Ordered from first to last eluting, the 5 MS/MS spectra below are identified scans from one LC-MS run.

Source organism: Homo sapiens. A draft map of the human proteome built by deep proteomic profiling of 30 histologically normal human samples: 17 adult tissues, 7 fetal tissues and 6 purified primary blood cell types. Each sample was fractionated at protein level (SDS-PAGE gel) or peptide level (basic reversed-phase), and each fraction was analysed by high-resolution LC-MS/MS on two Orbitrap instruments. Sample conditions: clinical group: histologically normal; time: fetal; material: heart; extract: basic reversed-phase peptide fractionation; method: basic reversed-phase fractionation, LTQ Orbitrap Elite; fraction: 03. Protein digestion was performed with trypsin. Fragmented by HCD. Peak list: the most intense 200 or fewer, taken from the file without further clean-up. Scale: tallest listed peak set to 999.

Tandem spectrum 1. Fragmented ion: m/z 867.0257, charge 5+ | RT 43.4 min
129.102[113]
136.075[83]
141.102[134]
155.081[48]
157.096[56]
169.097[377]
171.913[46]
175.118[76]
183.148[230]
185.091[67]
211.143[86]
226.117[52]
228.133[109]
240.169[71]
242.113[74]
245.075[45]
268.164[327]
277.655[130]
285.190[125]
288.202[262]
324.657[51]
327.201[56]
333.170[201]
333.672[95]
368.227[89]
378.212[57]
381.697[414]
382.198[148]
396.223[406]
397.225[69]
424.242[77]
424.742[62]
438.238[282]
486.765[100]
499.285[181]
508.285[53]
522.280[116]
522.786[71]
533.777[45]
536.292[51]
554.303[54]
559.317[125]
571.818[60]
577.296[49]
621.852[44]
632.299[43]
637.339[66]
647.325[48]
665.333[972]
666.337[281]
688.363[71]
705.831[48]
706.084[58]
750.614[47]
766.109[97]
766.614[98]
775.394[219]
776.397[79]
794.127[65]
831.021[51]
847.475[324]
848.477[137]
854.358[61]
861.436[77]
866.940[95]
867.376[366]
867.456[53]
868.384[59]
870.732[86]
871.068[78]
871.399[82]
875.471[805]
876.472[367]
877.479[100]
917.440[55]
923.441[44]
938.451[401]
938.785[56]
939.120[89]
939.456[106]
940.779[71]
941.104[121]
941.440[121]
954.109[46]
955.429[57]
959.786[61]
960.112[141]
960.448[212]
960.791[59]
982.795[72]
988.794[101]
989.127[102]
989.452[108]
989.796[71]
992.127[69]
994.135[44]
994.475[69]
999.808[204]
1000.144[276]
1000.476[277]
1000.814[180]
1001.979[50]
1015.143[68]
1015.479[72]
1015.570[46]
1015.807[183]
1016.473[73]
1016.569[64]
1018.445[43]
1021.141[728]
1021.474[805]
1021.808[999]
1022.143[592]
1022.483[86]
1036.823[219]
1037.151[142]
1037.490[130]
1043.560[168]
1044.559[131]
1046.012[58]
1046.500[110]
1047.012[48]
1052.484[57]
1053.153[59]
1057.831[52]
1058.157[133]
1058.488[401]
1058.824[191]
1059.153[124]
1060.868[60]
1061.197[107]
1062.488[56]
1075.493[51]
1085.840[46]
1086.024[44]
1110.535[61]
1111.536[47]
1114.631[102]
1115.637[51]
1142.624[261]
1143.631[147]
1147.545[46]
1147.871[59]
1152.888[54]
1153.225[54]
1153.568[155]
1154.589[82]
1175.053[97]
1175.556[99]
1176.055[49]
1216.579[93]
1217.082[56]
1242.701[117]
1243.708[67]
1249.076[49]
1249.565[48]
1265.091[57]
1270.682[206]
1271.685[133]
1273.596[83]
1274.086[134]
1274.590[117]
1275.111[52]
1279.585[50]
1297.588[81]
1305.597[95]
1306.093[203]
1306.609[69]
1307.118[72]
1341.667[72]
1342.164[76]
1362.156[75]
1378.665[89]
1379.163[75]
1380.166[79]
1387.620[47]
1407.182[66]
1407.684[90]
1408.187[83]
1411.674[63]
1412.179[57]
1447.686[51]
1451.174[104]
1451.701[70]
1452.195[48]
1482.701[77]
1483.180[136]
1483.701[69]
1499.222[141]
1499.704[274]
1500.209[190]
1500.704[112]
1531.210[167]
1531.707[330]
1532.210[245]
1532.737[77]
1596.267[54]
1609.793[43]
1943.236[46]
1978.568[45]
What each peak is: 175.12 y1 +R | 288.20 y2 +L | 559.32 y5 +AAE | 688.36 y6 +E | 775.39 y7 +S | 938.45 y8 +Y | 533.78 y9²⁺ +K | 1153.57 y10 +S | 577.30 y10²⁺ | 917.44 y16²⁺ | 1046.01 y18²⁺ +TR | 1110.54 y19²⁺ +E | 1175.05 y20²⁺ +E | 1305.60 y22²⁺ +NM[Oxidation] | 870.73 y22³⁺ | 1362.16 y23²⁺ +I | 940.78 y24³⁺ +P | 959.79 y25³⁺ +G | 1482.70 y26²⁺ +S | 988.79 y26³⁺ | 1531.21 y27²⁺ +P | 1021.14 y27³⁺ | 1152.89 y31³⁺ | 665.33 b6 | 333.17 b6²⁺ | 381.70 b7²⁺ +P | 875.47 b8 +L | 438.24 b8²⁺ | 486.77 b9²⁺ +P | 1043.56 b10 +A | 522.28 b10²⁺ | 1142.62 b11 +V | 571.82 b11²⁺ | 1270.68 b12 +Q | 1532.74 y13-H2O | 1273.60 y22-CH4SO²⁺ | 647.33 b6-H2O | 324.66 b6-NH3²⁺ | 637.34 a6 | 847.48 a8 | 1015.57 a10 | 1114.63 a11 | 141.10 internal PA-CO | 155.08 internal GP | 157.10 internal PS-CO | 169.10 internal PA | 183.15 internal PL-CO | 185.09 internal PS | 211.14 internal PL | 226.12 internal PQ | 228.13 internal VQ | 242.11 internal PSG | 268.16 internal PAV | 396.22 internal PAVQ | 136.08 immonium Y | 333.67 b6²⁺ isotope | 382.20 b7²⁺ isotope | 397.23 internal PAVQ isotope | 522.79 b10²⁺ isotope | 666.34 b6 isotope | 776.40 y7 isotope | 848.48 a8 isotope | 871.07 y22³⁺ isotope | 871.40 y22³⁺ 2nd isotope | 876.47 b8 isotope | 877.48 b8 2nd isotope | 939.46 y8 isotope | 960.11 y25³⁺ isotope | 960.45 y25³⁺ 2nd isotope | 989.13 y26³⁺ isotope | 1021.47 y27³⁺ isotope | 1021.81 y27³⁺ 2nd isotope | 1022.14 y27³⁺ 3rd isotope | 1044.56 b10 isotope | 1115.64 a11 isotope | 1143.63 b11 isotope | 1153.23 y31³⁺ isotope | 1175.56 y20²⁺ isotope | 1176.06 y20²⁺ 2nd isotope | 1271.69 b12 isotope | 1306.09 y22²⁺ isotope | 1531.71 y27²⁺ isotope | 1532.21 y27²⁺ 2nd isotope
Best hit: ERGPPQPLPAVQPSGPINM[Oxidation]EETRPEGSYFSKYSEAAELR, 99%

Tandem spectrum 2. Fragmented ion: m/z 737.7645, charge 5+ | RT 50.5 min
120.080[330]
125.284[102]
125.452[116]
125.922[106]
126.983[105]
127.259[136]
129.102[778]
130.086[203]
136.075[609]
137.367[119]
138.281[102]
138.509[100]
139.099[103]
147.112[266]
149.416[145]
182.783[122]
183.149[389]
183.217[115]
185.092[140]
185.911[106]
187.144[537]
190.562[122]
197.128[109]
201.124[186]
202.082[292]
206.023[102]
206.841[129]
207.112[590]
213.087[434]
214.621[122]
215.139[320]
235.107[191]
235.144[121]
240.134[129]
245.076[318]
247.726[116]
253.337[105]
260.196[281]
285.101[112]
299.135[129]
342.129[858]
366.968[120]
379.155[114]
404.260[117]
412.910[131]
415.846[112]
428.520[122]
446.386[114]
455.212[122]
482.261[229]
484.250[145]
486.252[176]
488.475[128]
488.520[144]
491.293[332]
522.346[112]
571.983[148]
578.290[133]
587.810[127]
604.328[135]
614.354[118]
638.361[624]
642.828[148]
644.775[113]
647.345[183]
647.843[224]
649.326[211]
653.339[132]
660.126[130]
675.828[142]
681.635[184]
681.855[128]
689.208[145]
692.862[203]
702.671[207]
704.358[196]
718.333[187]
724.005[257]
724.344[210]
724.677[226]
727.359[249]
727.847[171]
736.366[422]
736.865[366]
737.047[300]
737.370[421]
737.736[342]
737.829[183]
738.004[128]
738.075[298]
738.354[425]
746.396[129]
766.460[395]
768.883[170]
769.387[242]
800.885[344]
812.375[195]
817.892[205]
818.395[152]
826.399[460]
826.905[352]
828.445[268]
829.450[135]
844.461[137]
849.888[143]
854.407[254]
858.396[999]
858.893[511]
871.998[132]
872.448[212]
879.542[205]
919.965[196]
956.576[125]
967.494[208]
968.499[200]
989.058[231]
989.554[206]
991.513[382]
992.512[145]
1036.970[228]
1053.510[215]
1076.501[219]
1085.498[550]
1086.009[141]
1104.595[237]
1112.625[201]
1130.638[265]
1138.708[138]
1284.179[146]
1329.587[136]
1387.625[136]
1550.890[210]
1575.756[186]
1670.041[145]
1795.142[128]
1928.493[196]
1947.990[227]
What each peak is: 147.11 y1 +K | 404.26 y3 +TR | 491.29 y4 +S | 638.36 y5 +F | 766.46 y6 +K | 879.54 y7 +I | 800.89 y13²⁺ | 858.40 y14²⁺ +D | 1036.97 y17²⁺ +DEI | 1085.50 y18²⁺ +P | 724.01 y18³⁺ | 215.14 b2 +TL | 828.45 b7 | 991.51 b8 +Y | 1104.60 b9 +L | 653.34 b11²⁺ +NS | 129.10 y1-H2O | 130.09 y1-NH3 | 727.36 y12-H2O²⁺ | 727.85 y12-NH3²⁺ | 768.88 y13-CH4SO²⁺ | 826.40 y14-CH4SO²⁺ | 849.89 y14-NH3²⁺ | 1076.50 y18-H2O²⁺ | 197.13 b2-H2O | 692.86 b12-H2O²⁺ | 919.97 b16-H2O²⁺ | 187.14 a2 | 299.14 internal NSP | 342.13 internal PDE | 455.21 internal LPDE | 486.25 internal KLDE | 120.08 immonium F | 136.08 immonium Y | 724.34 y18³⁺ isotope | 724.68 y18³⁺ 2nd isotope | 769.39 y13-CH4SO²⁺ isotope | 826.91 y14-CH4SO²⁺ isotope | 829.45 b7 isotope | 858.89 y14²⁺ isotope | 992.51 b8 isotope | 1086.01 y18²⁺ isotope
Best hit: TLQKLDEYLNSPLPDEIDENSM[Oxidation]EDIKFSTRK, 99%

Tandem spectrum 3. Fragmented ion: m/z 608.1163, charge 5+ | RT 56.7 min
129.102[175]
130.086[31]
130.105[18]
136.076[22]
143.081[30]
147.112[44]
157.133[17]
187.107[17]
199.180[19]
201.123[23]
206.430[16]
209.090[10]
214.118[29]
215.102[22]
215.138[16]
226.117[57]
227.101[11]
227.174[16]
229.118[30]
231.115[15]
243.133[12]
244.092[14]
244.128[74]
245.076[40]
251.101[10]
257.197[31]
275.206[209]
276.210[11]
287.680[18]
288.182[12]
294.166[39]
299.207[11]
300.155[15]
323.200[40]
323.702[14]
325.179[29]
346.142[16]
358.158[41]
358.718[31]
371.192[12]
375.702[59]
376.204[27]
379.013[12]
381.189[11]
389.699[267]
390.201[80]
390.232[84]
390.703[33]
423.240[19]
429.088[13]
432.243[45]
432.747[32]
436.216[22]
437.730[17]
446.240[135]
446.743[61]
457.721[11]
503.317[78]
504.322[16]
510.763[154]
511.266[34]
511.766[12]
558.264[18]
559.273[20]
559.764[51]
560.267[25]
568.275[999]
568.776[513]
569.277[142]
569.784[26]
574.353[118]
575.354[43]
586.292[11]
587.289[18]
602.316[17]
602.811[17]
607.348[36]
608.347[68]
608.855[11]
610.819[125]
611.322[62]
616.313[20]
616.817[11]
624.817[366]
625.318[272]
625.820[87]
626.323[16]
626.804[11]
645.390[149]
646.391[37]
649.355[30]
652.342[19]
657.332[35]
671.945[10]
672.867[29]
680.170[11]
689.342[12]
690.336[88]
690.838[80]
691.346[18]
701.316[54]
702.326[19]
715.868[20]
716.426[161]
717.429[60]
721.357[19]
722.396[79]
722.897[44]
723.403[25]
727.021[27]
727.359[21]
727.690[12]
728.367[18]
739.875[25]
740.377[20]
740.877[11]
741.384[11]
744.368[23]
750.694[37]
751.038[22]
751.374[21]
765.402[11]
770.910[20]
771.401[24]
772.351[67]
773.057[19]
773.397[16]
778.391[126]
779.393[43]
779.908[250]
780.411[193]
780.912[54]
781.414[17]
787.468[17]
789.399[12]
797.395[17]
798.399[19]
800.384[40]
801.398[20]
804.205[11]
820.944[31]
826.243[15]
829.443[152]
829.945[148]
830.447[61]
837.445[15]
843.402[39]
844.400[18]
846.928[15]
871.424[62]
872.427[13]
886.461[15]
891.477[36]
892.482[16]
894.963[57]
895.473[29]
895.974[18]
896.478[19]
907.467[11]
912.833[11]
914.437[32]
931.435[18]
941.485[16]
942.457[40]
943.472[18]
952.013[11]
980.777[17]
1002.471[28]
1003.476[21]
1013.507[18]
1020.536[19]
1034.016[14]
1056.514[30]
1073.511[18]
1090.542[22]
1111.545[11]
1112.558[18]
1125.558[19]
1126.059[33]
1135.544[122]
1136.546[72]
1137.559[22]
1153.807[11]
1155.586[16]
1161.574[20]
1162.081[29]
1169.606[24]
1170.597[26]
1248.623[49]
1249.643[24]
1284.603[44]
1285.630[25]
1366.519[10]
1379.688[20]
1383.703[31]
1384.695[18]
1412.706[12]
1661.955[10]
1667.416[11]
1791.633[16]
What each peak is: 147.11 y1 +K | 275.21 y2 +K | 390.23 y3 +D | 503.32 y4 +L | 574.35 y5 +A | 287.68 y5²⁺ | 645.39 y6 +A | 323.20 y6²⁺ | 716.43 y7 +A | 358.72 y7²⁺ | 787.47 y8 +A | 672.87 y13²⁺ | 722.40 y14²⁺ +V | 779.91 y15²⁺ +D | 829.44 y16²⁺ +V | 894.96 y17²⁺ +M | 294.17 b2 +HR | 649.36 b5 +LQN | 325.18 b5²⁺ | 778.39 b6 +E | 389.70 b6²⁺ | 891.48 b7 +I | 446.24 b7²⁺ | 510.76 b8²⁺ +E | 1135.54 b9 +D | 568.28 b9²⁺ | 1248.62 b10 +L | 624.82 b10²⁺ | 690.34 b11²⁺ +M | 739.88 b12²⁺ +V | 846.93 b14²⁺ +DV | 727.02 b18³⁺ | 750.69 b19³⁺ +A | 129.10 y1-H2O | 130.09 y1-NH3 | 257.20 y2-H2O | 187.11 y3-NH3²⁺ | 770.91 y15-H2O²⁺ | 771.40 y15-NH3²⁺ | 381.19 b6-NH3²⁺ | 437.73 b7-NH3²⁺ | 559.27 b9-H2O²⁺ | 559.76 b9-NH3²⁺ | 143.08 internal AA | 201.12 internal DL-CO | 214.12 internal AAA | 215.10 internal VD | 215.14 internal EI-CO | 229.12 internal DL | 231.12 internal MV | 243.13 internal EI | 244.09 internal NE | 244.13 internal DK | 245.08 internal ED | 300.16 internal ALD | 346.14 internal MVD | 358.16 internal IED | 371.19 internal AALD | 130.11 y1-H2O isotope | 276.21 y2 isotope | 288.18 y5²⁺ isotope | 323.70 y6²⁺ isotope | 390.20 b6²⁺ isotope | 390.70 b6²⁺ 2nd isotope | 446.74 b7²⁺ isotope | 504.32 y4 isotope | 511.27 b8²⁺ isotope | 511.77 b8²⁺ 2nd isotope | 560.27 b9-NH3²⁺ isotope | 568.78 b9²⁺ isotope | 569.28 b9²⁺ 2nd isotope | 569.78 b9²⁺ 3rd isotope | 575.35 y5 isotope | 625.32 b10²⁺ isotope | 625.82 b10²⁺ 2nd isotope | 626.32 b10²⁺ 3rd isotope | 646.39 y6 isotope | 690.84 b11²⁺ isotope | 691.35 b11²⁺ 2nd isotope | 717.43 y7 isotope | 722.90 y14²⁺ isotope | 723.40 y14²⁺ 2nd isotope | 727.36 b18³⁺ isotope | 727.69 b18³⁺ 2nd isotope | 740.38 b12²⁺ isotope | 740.88 b12²⁺ 2nd isotope | 741.38 b12²⁺ 3rd isotope | 779.39 b6 isotope | 780.41 y15²⁺ isotope | 780.91 y15²⁺ 2nd isotope | 781.41 y15²⁺ 3rd isotope | 829.95 y16²⁺ isotope | 830.45 y16²⁺ 2nd isotope | 892.48 b7 isotope | 895.47 y17²⁺ isotope | 895.97 y17²⁺ 2nd isotope | 896.48 y17²⁺ 3rd isotope | 1136.55 b9 isotope | 1137.56 b9 2nd isotope
Best hit: HRLQNEIEDLMVDVERSNAAAAALDKK, 99%

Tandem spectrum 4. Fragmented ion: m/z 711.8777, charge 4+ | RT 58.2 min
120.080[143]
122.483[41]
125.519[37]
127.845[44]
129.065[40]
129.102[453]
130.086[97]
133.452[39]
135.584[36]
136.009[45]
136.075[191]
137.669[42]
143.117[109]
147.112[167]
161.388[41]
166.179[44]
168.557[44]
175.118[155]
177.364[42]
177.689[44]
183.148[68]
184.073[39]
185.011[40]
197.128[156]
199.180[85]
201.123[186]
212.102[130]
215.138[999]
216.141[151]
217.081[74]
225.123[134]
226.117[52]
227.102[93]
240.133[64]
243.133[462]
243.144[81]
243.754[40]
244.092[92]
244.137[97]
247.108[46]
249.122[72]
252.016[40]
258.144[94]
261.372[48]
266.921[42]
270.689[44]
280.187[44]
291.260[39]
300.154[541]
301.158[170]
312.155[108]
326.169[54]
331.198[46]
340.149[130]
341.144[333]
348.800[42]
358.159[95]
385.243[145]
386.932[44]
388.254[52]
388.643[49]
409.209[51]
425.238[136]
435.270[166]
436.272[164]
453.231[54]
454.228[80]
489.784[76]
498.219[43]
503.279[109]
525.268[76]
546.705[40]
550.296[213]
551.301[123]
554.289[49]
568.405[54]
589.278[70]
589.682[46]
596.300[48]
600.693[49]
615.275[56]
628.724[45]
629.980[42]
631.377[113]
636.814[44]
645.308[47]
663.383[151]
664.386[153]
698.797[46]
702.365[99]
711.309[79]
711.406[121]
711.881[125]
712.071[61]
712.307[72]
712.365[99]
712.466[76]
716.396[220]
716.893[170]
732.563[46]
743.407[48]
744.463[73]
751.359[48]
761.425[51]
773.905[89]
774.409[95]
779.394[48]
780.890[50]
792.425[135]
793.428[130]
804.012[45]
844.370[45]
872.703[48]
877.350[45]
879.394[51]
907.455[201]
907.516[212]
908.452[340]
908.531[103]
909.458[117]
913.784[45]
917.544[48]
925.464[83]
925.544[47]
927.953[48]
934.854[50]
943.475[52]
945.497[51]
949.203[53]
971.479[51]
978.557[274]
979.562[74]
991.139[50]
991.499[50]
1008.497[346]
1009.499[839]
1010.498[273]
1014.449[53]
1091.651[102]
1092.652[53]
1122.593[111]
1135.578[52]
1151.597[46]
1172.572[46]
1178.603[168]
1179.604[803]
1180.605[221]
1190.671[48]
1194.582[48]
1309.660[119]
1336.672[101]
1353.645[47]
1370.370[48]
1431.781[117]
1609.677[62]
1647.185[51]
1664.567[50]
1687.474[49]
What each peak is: 147.11 y1 +K | 388.25 y3 +LQ | 503.28 y4 +D | 631.38 y5 +K | 744.46 y6 +L | 907.52 y7 +Y | 978.56 y8 +A | 489.78 y8²⁺ | 1091.65 y9 +I | 1431.78 y12 +PNE | 716.40 y12²⁺ | 243.13 b2 +EL | 358.16 b3 +D | 971.48 b8 | 129.10 y1-H2O | 130.09 y1-NH3 | 258.14 y2-NH3 | 1178.60 y20-H2O²⁺ | 225.12 b2-H2O | 340.15 b3-H2O | 453.23 b4-H2O | 925.46 b16-NH3²⁺ | 215.14 a2 | 943.48 a8 | 341.14 internal PNE | 454.23 internal LPNE | 525.27 internal PNEIA | 136.08 immonium Y | 216.14 a2 isotope | 716.89 y12²⁺ isotope | 979.56 y8 isotope | 1092.65 y9 isotope
Best hit: ELDLEENKLESLPNEIAYLKDLQK, 99%

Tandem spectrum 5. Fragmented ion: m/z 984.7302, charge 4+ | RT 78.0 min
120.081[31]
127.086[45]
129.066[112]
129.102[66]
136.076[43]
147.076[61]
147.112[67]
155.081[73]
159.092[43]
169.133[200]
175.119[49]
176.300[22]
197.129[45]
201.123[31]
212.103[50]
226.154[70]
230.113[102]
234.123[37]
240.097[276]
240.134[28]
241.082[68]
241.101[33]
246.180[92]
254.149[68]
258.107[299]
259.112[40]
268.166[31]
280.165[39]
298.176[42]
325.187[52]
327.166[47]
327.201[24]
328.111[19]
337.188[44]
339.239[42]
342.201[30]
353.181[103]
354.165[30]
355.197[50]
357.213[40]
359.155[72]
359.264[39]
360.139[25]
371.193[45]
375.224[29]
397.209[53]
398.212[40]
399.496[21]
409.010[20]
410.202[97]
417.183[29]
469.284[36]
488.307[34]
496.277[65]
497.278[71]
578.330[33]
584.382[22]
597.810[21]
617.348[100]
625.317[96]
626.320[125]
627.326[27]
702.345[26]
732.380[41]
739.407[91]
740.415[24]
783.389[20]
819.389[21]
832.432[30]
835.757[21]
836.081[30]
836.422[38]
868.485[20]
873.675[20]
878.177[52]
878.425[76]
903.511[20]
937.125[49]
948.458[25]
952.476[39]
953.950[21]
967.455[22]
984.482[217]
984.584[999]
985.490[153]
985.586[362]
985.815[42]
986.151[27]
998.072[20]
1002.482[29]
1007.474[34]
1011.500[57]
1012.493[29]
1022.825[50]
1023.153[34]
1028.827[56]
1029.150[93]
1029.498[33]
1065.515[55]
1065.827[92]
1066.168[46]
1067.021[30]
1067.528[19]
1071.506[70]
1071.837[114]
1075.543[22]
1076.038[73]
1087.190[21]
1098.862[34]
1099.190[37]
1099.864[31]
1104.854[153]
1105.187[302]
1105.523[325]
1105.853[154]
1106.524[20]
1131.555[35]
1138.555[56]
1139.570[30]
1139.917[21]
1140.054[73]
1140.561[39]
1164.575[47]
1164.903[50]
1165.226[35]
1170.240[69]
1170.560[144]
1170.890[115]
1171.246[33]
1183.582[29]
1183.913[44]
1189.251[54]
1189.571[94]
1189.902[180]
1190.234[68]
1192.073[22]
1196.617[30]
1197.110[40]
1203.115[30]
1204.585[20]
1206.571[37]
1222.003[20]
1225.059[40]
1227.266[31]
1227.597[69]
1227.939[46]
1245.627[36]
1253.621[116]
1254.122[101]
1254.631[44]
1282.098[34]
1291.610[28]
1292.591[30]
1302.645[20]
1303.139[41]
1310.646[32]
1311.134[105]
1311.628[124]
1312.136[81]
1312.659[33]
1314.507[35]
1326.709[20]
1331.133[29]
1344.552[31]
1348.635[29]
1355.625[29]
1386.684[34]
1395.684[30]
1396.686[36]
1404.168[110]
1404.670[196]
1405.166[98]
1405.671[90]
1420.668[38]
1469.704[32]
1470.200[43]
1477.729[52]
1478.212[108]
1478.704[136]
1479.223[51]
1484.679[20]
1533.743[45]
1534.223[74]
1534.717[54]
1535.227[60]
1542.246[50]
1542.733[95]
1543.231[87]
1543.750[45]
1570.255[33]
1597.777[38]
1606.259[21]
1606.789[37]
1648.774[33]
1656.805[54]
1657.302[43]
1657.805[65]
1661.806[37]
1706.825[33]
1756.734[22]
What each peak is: 147.11 y1 +K | 246.18 y2 +V | 375.22 y3 +E | 617.35 y5 +LE | 732.38 y6 +D | 1011.50 y17²⁺ | 1075.54 y18²⁺ +K | 1140.05 y19²⁺ +E | 1196.62 y20²⁺ +L | 1253.62 y21²⁺ +N | 836.08 y21³⁺ | 1311.13 y22²⁺ +D | 1404.17 y23²⁺ +W | 1477.73 y24²⁺ +F | 1542.25 y25²⁺ +E | 1606.26 y26²⁺ +Q | 1656.81 y27²⁺ +T | 1104.85 y27³⁺ | 1170.24 y29³⁺ +PV | 1189.25 y30³⁺ +G | 258.11 b2 +EQ | 371.19 b3 +L | 129.10 y1-H2O | 357.21 y3-H2O | 1189.57 y10-H2O | 1002.48 y17-H2O²⁺ | 1067.02 y18-NH3²⁺ | 1131.56 y19-NH3²⁺ | 1302.65 y22-NH3²⁺ | 1395.68 y23-NH3²⁺ | 1533.74 y25-NH3²⁺ | 1597.78 y26-NH3²⁺ | 240.10 b2-H2O | 241.08 b2-NH3 | 353.18 b3-H2O | 354.17 b3-NH3 | 410.20 b4-H2O | 1291.61 b22-H2O²⁺ | 1420.67 b24-H2O²⁺ | 230.11 a2 | 127.09 internal GP-CO | 155.08 internal GP | 169.13 internal PV-CO | 197.13 internal PV | 201.12 internal VT | 254.15 internal GPV | 268.17 internal LGP | 280.17 internal PVT-H2O | 298.18 internal PVT | 355.20 internal GPVT | 359.16 internal TQE | 360.14 internal ETE | 702.35 internal PVTQEF | 120.08 immonium F | 159.09 immonium W | 241.10 b2-H2O isotope | 259.11 b2 isotope | 836.42 y21³⁺ isotope | 1067.53 y18-NH3²⁺ isotope | 1105.19 y27³⁺ isotope | 1105.52 y27³⁺ 2nd isotope | 1105.85 y27³⁺ 3rd isotope | 1140.56 y19²⁺ isotope | 1197.11 y20²⁺ isotope | 1254.12 y21²⁺ isotope | 1254.63 y21²⁺ 2nd isotope | 1303.14 y22-NH3²⁺ isotope | 1311.63 y22²⁺ isotope | 1312.14 y22²⁺ 2nd isotope | 1404.67 y23²⁺ isotope | 1405.17 y23²⁺ 2nd isotope | 1405.67 y23²⁺ 3rd isotope | 1657.30 y27²⁺ isotope | 1657.81 y27²⁺ 2nd isotope
Best hit: EQLGPVTQEFWDNLEKETEGLRQ[Deamidated]EMSKDLEEVK, 85%